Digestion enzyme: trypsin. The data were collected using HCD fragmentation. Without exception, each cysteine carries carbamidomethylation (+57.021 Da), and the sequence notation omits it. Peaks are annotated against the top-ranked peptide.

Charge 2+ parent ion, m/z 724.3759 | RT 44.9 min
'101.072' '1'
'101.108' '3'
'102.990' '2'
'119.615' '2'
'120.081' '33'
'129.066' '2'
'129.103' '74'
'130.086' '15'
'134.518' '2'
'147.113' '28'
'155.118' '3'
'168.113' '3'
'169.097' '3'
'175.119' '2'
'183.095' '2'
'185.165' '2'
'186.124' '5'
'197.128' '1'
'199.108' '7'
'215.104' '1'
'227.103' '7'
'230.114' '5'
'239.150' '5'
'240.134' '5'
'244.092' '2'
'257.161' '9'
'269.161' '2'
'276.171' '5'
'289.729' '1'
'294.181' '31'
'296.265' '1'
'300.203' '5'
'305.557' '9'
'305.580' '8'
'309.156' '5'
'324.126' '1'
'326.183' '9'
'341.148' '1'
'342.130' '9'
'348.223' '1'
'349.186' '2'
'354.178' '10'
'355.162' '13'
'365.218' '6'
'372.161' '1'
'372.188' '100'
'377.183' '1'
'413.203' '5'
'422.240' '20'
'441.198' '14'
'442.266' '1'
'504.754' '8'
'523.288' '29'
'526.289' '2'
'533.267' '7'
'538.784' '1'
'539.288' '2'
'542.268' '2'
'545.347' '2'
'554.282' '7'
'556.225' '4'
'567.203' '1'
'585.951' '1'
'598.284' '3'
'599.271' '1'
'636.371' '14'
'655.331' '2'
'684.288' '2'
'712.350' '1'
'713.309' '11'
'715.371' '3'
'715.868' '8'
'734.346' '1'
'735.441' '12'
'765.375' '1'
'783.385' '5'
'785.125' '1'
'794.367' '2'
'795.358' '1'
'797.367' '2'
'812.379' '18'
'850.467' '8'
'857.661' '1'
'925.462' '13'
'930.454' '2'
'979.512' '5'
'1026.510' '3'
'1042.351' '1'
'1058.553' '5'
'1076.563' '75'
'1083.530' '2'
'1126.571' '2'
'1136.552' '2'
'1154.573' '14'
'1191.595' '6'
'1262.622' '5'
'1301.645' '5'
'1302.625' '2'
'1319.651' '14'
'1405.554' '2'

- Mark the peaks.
  147.113 = y1 +K, 294.181 = y2 +F, 365.218 = y3 +A, 422.240 = y4 +G, 523.288 = y5 +T, 636.371 = y6 +I, 735.441 = y7 +V, 850.467 = y8 +D, 979.512 = y9 +E, 1076.563 = y10 +P, 538.784 = y10++, 1191.595 = y11 +D, 1262.622 = y12 +A, 1319.651 = y13 +G, 186.124 = b2 +KG, 257.161 = b3 +A, 372.188 = b4 +D, 598.284 = b6 +PE, 713.309 = b7 +D, 812.379 = b8 +V, 925.462 = b9 +I, 1026.510 = b10 +T, 1083.530 = b11 +G, 542.268 = b11++, 1154.573 = b12 +A, 1301.645 = b13 +F, 129.103 = y1-H2O, 130.086 = y1-NH3, 276.171 = y2-H2O, 1058.553 = y10-H2O, 1302.625 = y13-NH3, 168.113 = b2-H2O, 169.097 = b2-NH3, 239.150 = b3-H2O, 240.134 = b3-NH3, 354.178 = b4-H2O, 355.162 = b4-NH3, 794.367 = b8-H2O, 795.358 = b8-NH3, 504.754 = b10-H2O++, 533.267 = b11-H2O++, 1136.552 = b12-H2O, 101.108 = a1, 1126.571 = a12, 715.371 = precursor-H2O++, 715.868 = precursor-NH3++, 101.072 = internal GA-CO, 129.066 = internal GA, 199.108 = internal PE-CO, 215.104 = internal DV, 227.103 = internal PE, 230.114 = internal TGA, 244.092 = internal GAD, 341.148 = internal GADP, 342.130 = internal DPE, 377.183 = internal TGAF, 441.198 = internal PEDV, 554.282 = internal PEDVI, 655.331 = internal PEDVIT, 120.081 = imm F

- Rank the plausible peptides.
  KGADPEDVITGAFK
Probability correct: 99%
Competing matches: none close

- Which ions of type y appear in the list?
  y1, y2, y3, y4, y5, y6, y7, y8, y9, y10, y11, y12 and y13.